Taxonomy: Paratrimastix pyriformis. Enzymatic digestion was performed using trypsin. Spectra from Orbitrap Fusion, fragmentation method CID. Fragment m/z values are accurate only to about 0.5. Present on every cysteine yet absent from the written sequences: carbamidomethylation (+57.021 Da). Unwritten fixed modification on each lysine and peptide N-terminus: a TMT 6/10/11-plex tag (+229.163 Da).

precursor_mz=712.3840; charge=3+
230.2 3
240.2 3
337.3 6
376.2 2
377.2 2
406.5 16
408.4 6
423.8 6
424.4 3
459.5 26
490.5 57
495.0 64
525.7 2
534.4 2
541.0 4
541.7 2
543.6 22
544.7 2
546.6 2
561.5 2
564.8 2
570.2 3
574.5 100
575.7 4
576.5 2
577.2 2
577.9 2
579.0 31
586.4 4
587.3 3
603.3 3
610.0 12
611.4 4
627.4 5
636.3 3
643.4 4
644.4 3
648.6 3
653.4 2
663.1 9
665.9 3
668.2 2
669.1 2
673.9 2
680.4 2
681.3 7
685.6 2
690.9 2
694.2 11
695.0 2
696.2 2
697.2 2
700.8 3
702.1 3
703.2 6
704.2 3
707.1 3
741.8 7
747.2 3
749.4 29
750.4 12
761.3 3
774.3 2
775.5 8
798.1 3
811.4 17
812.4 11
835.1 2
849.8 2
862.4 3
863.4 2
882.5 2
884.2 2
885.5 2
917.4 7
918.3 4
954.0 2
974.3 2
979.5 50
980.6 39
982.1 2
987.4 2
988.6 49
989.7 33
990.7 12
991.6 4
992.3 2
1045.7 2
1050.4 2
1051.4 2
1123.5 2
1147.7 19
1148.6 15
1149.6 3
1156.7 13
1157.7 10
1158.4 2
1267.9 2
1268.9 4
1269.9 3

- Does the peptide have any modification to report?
  None to report.

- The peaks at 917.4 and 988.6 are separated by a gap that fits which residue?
  For a gap of 71.2, the match is alanine (A), with residue mass 71.0.

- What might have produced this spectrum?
  YDQLPAAPAPAPAPEELR, 0.99

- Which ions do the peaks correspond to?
  y7++	406.5
b6++	459.5
y9++	490.5
b7++	495.0
b8++	543.6
y11++	574.5
b9++	579.0
y12++	610.0
b10++	627.4
y5	643.4
b11++	663.1
y14++	694.2
b4	749.4
y7	811.4
y7 isotope	812.4
y8	882.5
b6	917.4
b6 isotope	918.3
y9	979.5
y9 isotope	980.6
b7	988.6
b7 isotope	989.7
y11	1147.7
y11 isotope	1148.6
b9	1156.7
b9 isotope	1157.7

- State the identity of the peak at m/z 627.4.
  The ion b10++ accounts for m/z 627.4: the first 10 residues (YDQLPAAPAP), charge 2+.

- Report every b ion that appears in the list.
  b4, b6, b7, b8, b9, b10 and b11.

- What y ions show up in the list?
  y5, y7, y8, y9, y11, y12 and y14.